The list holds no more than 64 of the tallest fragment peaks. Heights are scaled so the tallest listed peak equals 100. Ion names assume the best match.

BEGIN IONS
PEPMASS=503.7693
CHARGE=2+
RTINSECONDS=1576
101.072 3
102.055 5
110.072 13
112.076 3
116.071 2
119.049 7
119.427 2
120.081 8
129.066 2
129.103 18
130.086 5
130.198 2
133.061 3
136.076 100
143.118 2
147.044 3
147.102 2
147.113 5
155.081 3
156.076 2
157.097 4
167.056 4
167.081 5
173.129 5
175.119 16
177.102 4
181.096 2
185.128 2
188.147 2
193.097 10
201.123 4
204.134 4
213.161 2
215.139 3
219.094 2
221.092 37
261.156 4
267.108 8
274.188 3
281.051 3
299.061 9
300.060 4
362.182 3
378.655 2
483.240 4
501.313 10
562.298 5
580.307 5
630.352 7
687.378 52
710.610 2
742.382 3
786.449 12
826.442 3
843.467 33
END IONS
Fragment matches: 175.119 is y1 +R, 274.188 is y2 +V, 501.313 is y4 +NL, 630.352 is y5 +E, 687.378 is y6 +G, 786.449 is y7 +V, 843.467 is y8 +G, 221.092 is b2 +YG, 826.442 is y8-NH3, 193.097 is a2, 129.103 is GV-CO internal, 157.097 is GV internal, 213.161 is LV internal, 102.055 is imm. E, 136.076 is imm. Y
ID: YGVGENLVR (0.99)
Formula: C44H71N13O14 | Calculated monoisotopic mass: 1005.5243 Da | Intensity explained: 67% | Backbone bonds with an ion: 7 of 8 | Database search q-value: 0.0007 | Measured neutral mass: 1005.524 Da | Order not fixed by the main ion series: N6-L7

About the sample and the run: For digestion, trypsin was used. These are HCD spectra acquired on Q Exactive HF.